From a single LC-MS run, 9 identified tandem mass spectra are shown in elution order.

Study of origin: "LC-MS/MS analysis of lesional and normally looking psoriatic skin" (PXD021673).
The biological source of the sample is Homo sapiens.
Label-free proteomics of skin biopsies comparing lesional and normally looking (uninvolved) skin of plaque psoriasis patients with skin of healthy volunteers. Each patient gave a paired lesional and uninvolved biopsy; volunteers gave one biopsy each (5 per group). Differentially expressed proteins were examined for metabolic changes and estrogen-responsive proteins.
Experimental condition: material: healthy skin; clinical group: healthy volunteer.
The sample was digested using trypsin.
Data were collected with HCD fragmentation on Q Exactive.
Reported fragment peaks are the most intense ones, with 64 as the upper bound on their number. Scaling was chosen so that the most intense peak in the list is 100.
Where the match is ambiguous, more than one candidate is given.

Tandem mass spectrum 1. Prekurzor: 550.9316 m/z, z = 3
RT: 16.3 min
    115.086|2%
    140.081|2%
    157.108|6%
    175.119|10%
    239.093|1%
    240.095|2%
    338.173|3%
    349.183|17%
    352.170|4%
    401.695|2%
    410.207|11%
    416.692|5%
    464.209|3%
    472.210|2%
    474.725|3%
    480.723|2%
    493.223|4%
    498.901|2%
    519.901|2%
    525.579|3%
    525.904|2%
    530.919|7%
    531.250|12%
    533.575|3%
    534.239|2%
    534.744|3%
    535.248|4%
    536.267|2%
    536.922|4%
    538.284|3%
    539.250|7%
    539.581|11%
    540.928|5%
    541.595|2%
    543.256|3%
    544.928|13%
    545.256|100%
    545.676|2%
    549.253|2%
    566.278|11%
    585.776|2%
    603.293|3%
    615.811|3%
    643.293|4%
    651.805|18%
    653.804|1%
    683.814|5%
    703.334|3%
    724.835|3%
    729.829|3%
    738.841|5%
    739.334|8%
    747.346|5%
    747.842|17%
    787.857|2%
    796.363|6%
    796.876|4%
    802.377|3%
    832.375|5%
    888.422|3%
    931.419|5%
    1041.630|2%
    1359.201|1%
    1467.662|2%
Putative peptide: RQGSHHEQARDSSR (99%)
Molecular formula: C63H103N29O24
Intensity explained: 71%
From protein: Filaggrin (FLG, P20930)
Protein's organism: Homo sapiens
Ion assignments: 545.256 is precursor-NH3+++, 651.805 is b11++, 349.183 is y3, 747.842 is y13++, 544.928 is precursor-H2O+++, 566.278 is b5, 410.207 is y7++, 175.119 is y1, 739.334 is y13-NH3++, 157.108 is y1-H2O, 683.814 is y12++, 931.419 is y8-NH3, 832.375 is b7, 738.841 is b13++, 416.692 is b7++, 352.170 is b6++, 643.293 is b11-NH3++, 535.248 is y9-NH3++ iso1, 534.744 is y9-NH3++, 538.284 is a5, 802.377 is y7-NH3, 729.829 is b13-H2O++, 543.256 is y9++, 474.725 is y8++, 703.334 is b6, 464.209 is y4, 549.253 is b5-NH3, 480.723 is b8++, 585.776 is b10-NH3++, 472.210 is b8-NH3++, 401.695 is y7-NH3++

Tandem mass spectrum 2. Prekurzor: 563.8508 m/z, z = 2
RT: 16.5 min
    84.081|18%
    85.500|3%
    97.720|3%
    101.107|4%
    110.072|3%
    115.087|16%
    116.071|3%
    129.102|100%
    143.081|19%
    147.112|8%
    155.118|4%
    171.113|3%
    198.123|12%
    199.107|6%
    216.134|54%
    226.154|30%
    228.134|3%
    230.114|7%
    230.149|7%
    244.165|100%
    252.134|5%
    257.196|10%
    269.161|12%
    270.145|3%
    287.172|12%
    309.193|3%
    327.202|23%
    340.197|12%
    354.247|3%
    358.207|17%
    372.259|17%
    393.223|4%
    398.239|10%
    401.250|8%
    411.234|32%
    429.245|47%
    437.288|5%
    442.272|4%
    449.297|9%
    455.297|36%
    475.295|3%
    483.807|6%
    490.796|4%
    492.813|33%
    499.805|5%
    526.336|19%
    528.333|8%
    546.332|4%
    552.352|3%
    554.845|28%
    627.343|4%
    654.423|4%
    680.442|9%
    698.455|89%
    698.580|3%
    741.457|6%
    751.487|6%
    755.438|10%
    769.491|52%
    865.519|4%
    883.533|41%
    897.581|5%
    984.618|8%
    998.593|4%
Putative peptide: AASKAPTKKPK (99%)
Molecular formula: C50H91N15O14
Intensity explained: 93%
From protein: Histone H1.0 (H1-0, P07305)
Protein's organism: Homo sapiens
Ion assignments: 129.102 is y1-H2O, 244.165 is y2, 698.455 is y6, 216.134 is internal SK, 769.491 is y7, 429.245 is b5, 883.533 is b9, 455.297 is internal PTKK, 492.813 is y9++, 411.234 is b5-H2O, 226.154 is y2-H2O, 554.845 is precursor-H2O++, 327.202 is internal PTK, 143.081 is b2, 84.081 is immonium K-NH3, 358.207 is b4, 372.259 is y3, 115.087 is a2, 287.172 is internal ASK, 198.123 is internal SK-H2O, 340.197 is b4-H2O, 269.161 is internal ASK-H2O, 755.438 is b8, 398.239 is internal KAPT, 257.196 is internal KK, 449.297 is y8++, 680.442 is y6-H2O, 984.618 is y9, 401.250 is a5, 528.333 is y10++, 147.112 is y1, 230.114 is b3, 230.149 is internal TK, 199.107 is internal PT, 751.487 is y7-H2O, 483.807 is y9-H2O++, 897.581 is y8, 252.134 is internal APT-H2O, 101.107 is immonium K, 865.519 is b9-H2O, 627.343 is b7, 490.796 is b10++, 442.272 is b9++, 552.352 is internal PTKKP, 270.145 is internal APT, 171.113 is internal PT-CO, 309.193 is internal PTK-H2O, 354.247 is y3-H2O

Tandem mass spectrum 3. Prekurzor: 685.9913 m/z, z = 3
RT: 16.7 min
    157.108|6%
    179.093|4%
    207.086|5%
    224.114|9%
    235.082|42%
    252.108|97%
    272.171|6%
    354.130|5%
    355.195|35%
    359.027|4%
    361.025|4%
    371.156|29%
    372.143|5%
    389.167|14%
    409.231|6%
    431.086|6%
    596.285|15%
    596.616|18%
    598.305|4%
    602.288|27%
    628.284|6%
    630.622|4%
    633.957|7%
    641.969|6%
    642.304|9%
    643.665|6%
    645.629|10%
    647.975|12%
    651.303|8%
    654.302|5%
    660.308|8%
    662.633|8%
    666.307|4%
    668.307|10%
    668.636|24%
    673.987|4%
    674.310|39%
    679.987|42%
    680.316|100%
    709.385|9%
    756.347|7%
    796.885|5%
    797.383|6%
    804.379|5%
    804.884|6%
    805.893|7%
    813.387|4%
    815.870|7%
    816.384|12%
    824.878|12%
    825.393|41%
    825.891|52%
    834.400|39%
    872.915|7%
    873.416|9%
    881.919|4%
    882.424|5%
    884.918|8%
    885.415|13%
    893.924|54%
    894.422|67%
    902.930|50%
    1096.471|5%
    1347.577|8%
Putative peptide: NHHGSAQEQSRDGSRHPR (90%)
Molecular formula: C80H126N36O29
Intensity explained: 70%
From protein: Filaggrin (FLG, P20930)
Protein's organism: Homo sapiens
Ion assignments: 680.316 is precursor-NH3+++, 252.108 is b2, 894.422 is y16-NH3++, 893.924 is y16-H2O++, 825.891 is y15-NH3++, 902.930 is y16++, 235.082 is b2-NH3, 679.987 is precursor-H2O+++, 825.393 is y15-H2O++, 834.400 is y15++, 355.195 is y6++, 371.156 is b3-H2O, 602.288 is y16+++, 389.167 is b3, 647.975 is y17+++, 224.114 is a2, 709.385 is y6, 1347.577 is b12, 805.893 is y14++, 797.383 is y14-NH3++, 272.171 is y2, 409.231 is y3, 157.108 is y1-H2O, 372.143 is b3-NH3, 796.885 is y14-H2O++, 598.305 is y10++

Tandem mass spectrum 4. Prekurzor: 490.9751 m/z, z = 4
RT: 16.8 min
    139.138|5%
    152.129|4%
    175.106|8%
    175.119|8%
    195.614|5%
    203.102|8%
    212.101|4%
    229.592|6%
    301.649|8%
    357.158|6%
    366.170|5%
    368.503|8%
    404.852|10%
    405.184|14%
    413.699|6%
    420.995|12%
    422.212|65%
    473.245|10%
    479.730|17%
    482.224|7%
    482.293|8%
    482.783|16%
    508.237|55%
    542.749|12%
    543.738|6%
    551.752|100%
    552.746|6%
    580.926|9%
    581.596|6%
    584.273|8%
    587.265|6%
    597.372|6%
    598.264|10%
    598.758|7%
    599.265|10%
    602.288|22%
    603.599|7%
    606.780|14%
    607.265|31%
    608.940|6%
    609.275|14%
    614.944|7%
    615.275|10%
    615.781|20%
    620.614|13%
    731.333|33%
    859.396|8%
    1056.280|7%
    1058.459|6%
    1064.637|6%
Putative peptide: TTRNEEQSGDGSRHSGSR (99%)
Molecular formula: C73H121N31O33
Intensity explained: 67%
From protein: Filaggrin (FLG, P20930)
Protein's organism: Homo sapiens
Ion assignments: 551.752 is y11++, 422.212 is y8++, 508.237 is y10++, 731.333 is b6, 607.265 is y12-NH3++, 602.288 is b5, 615.781 is y12++, 479.730 is y9++, 606.780 is y12-H2O++, 620.614 is y17+++, 542.749 is y11-H2O++, 473.245 is b4, 859.396 is b7, 203.102 is b2, 584.273 is b5-H2O, 175.119 is y1, 301.649 is b5++, 175.106 is a2, 357.158 is b6-H2O++, 413.699 is y8-NH3++, 366.170 is b6++

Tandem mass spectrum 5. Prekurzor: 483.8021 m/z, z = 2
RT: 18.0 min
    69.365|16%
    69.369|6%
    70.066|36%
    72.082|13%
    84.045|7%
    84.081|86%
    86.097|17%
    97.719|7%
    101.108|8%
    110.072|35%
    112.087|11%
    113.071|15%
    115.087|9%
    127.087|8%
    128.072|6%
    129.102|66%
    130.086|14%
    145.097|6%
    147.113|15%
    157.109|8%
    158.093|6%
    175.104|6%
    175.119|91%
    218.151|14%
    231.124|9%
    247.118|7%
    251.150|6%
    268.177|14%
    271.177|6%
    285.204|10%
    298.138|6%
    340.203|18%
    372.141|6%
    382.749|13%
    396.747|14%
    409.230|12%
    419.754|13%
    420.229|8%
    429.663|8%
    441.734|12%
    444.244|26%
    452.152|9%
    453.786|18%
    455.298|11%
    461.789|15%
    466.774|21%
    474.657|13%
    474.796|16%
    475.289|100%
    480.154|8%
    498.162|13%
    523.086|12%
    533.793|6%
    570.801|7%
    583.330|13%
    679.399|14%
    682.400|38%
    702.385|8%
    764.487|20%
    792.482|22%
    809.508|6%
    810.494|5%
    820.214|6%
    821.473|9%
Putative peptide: KRVGTHIR (99%)
Molecular formula: C41H75N17O10
Intensity explained: 54%
From protein: Large ribosomal subunit protein eL36 (RPL36, Q9Y3U8)
Protein's organism: Homo sapiens
Ion assignments: 475.289 is precursor-NH3++, 175.119 is y1, 84.081 is immonium K-NH3, 682.400 is y6, 110.072 is immonium H, 792.482 is b7, 764.487 is a7, 340.203 is b6++, 86.097 is immonium L/I, 474.796 is precursor-H2O++, 268.177 is b2-NH3, 679.399 is b6, 396.747 is b7++, 72.082 is immonium V, 419.754 is y7++, 583.330 is y5, 112.087 is immonium R-NH3, 285.204 is b2, 821.473 is y7-NH3, 157.109 is y1-H2O, 101.108 is a1, 251.150 is internal HI, 158.093 is y1-NH3, 271.177 is y2-NH3

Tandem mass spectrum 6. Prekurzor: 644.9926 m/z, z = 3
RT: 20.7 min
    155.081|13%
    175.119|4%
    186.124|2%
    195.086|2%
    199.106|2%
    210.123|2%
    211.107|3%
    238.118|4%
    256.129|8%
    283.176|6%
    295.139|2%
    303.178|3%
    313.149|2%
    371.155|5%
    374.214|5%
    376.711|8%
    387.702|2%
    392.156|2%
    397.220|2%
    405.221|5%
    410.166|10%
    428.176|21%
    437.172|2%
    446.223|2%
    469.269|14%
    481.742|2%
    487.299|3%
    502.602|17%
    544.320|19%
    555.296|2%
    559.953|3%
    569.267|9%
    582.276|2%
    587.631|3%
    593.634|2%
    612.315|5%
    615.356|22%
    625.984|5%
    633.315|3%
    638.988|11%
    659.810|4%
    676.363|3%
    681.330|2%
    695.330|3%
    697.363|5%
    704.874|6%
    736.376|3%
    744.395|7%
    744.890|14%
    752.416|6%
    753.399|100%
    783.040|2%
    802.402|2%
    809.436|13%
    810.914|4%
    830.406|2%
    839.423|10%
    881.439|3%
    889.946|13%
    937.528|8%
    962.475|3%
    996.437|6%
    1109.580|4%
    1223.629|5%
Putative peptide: GPTGDPGKNGDKGHAGLAGAR (99%)
Molecular formula: C79H129N29O28
Intensity explained: 88%
From protein: Collagen alpha-2(I) chain (COL1A2, P08123)
Protein's organism: Homo sapiens
Ion assignments: 753.399 is y16++, 615.356 is y7, 428.176 is b5, 544.320 is y6, 469.269 is y10++, 744.890 is y16-NH3++, 155.081 is b2, 889.946 is y19++, 809.436 is y9, 638.988 is precursor-H2O+++, 839.423 is y18++, 410.166 is b5-H2O, 569.267 is internal PGKNGD, 376.711 is y8++, 937.528 is y10, 256.129 is b3, 744.395 is y16-H2O++, 704.874 is y15++, 752.416 is y8, 996.437 is b11, 283.176 is internal PGK, 612.315 is y13++, 371.155 is internal PTGD, 625.984 is y20+++, 405.221 is y9++, 1223.629 is y13, 374.214 is y4, 659.810 is b14++, 238.118 is b3-H2O, 810.914 is y17++, 1109.580 is y12, 175.119 is y1, 559.953 is y18+++, 676.363 is y14++, 303.178 is y3, 695.330 is b15++, 881.439 is y19-NH3++, 487.299 is y5, 593.634 is y19+++, 397.220 is internal PGKN, 295.139 is b4-H2O, 313.149 is b4, 555.296 is y12++, 186.124 is internal GK, 199.106 is internal PT, 802.402 is y17-NH3++, 195.086 is internal GH, 582.276 is b13-H2O++

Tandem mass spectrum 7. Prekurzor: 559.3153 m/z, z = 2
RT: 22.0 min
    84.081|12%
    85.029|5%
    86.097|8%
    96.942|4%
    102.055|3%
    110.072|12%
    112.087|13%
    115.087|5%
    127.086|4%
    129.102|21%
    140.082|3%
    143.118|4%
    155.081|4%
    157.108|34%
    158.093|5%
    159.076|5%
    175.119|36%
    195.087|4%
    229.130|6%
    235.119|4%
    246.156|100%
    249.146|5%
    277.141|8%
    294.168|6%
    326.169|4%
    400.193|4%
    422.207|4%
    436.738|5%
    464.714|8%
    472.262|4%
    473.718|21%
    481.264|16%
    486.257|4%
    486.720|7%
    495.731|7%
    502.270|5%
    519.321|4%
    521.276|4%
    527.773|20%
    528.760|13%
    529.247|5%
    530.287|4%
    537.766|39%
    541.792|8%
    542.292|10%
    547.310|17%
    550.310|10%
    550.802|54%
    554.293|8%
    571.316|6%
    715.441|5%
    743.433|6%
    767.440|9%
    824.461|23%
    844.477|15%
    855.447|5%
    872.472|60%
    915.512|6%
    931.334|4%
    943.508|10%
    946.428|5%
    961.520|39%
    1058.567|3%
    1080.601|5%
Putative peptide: RHGPVPVEAR (99%)
Molecular formula: C48H80N18O13
Intensity explained: 67%
From protein: Tenascin-X (TNXB, P22105)
Protein's organism: Homo sapiens
Ion assignments: 246.156 is y2, 872.472 is b8, 550.802 is precursor-NH3++, 961.520 is y9, 175.119 is y1, 157.108 is y1-H2O, 824.461 is y8, 547.310 is b5, 481.264 is y9++, 844.477 is a8, 112.087 is immonium R-NH3, 110.072 is immonium H, 943.508 is b9, 550.310 is precursor-H2O++, 767.440 is y7, 277.141 is b2-NH3, 554.293 is y5-NH3, 743.433 is b7, 229.130 is y2-NH3, 294.168 is b2, 571.316 is y5, 915.512 is a9, 855.447 is b8-NH3, 436.738 is b8++, 158.093 is y1-NH3, 530.287 is b5-NH3, 326.169 is internal PVE, 472.262 is b9++, 195.087 is internal HG, 155.081 is internal GP, 127.086 is internal GP-CO, 102.055 is immonium E

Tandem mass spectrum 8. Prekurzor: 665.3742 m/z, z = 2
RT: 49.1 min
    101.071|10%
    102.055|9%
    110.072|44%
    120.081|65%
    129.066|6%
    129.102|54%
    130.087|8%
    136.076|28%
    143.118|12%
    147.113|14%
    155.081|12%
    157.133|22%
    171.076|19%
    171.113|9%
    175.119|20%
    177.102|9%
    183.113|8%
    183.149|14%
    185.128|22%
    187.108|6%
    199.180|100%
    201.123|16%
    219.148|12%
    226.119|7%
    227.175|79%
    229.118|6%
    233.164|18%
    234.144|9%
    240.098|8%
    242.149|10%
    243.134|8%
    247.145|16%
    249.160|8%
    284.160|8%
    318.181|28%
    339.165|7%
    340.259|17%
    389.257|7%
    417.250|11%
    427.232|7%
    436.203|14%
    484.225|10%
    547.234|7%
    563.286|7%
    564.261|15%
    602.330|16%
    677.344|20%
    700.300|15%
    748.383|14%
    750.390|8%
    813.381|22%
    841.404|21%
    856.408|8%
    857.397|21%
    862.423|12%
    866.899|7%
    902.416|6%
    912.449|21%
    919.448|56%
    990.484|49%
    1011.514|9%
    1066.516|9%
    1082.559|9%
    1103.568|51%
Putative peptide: LILAGNALQSDSK (99%)
Molecular formula: C57H100N16O20
Intensity explained: 46%
From protein: Dystonin (DST, Q03001)
Protein's organism: Homo sapiens
Ion assignments: 199.180 is a2, 227.175 is b2, 919.448 is y9, 129.102 is y1-H2O, 1103.568 is y11, 990.484 is y10, 677.344 is y6, 340.259 is b3, 564.261 is y5, 436.203 is y4, 748.383 is y7, 147.113 is y1, 862.423 is y8, 242.149 is internal LAG, 101.071 is immonium Q, 234.144 is y2, 130.087 is y1-NH3, 547.234 is y5-NH3, 427.232 is internal NALQ, 902.416 is y9-NH3

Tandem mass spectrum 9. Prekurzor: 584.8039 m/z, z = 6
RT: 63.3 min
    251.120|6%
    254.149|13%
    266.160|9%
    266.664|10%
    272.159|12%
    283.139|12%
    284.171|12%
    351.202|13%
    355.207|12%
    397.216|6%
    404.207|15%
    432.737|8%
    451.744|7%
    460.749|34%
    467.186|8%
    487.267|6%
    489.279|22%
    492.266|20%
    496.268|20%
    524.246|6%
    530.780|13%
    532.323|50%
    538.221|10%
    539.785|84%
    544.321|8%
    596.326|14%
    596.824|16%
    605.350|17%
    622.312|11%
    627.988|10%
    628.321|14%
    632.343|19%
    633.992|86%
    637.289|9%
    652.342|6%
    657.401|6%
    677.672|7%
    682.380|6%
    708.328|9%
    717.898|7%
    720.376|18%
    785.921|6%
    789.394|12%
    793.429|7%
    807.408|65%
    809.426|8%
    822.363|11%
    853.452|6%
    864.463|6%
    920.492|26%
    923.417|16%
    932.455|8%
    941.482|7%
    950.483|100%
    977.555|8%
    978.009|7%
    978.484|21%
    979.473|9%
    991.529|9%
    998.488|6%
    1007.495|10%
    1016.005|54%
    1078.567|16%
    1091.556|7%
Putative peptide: GHGKKVADALTNAVAHVDDMPNALSALSDLHAHK (99%)
Molecular formula: C150H243N47O48S
Intensity explained: 75%
From protein: Hemoglobin subunit alpha (HBA1, P69905)
Protein's organism: Homo sapiens
Ion assignments: 950.483 is b19++, 633.992 is b19+++, 539.785 is y10++, 807.408 is y7, 1016.005 is b20++, 460.749 is y8++, 920.492 is y8, 489.279 is b10++, 496.268 is y9++, 492.266 is y4, 632.343 is b13++, 720.376 is y6, 605.350 is y5, 596.824 is b12++, 1078.567 is y10, 404.207 is y7++, 596.326 is y11++, 530.780 is y10-H2O++, 254.149 is internal ALS-H2O, 272.159 is internal ALS, 284.171 is y2, 283.139 is internal PNA, 355.207 is y3, 789.394 is y7-H2O, 1007.495 is b20-NH3++, 266.160 is y2-H2O, 991.529 is y9, 977.555 is b10, 432.737 is b9++, 467.186 is internal HVDD, 451.744 is y8-H2O++, 793.429 is b8, 941.482 is b19-H2O++, 677.672 is b20+++, 864.463 is b9, 785.921 is b16++, 397.216 is b8++, 487.267 is y9-H2O++